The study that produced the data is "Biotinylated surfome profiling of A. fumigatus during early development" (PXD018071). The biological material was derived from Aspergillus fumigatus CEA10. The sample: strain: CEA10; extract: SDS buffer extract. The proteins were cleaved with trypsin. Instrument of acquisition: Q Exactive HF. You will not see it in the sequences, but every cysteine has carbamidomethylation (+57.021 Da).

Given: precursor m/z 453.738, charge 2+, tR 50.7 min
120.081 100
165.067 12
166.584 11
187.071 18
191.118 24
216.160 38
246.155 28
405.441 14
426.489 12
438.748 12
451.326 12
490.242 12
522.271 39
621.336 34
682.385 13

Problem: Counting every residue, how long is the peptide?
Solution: It contains 8 residues.

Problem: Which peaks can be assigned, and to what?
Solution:
246.16	y2 +AR
522.27	y4 +FE
621.34	y5 +V
187.07	b2 +AD
120.08	immonium F

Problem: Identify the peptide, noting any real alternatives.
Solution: {"ADVVFEAR": 0.99}

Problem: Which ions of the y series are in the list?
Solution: y2, y4 and y5.

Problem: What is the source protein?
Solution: Protein hir1 (hir1, Q4WTC4), residues 658 to 665.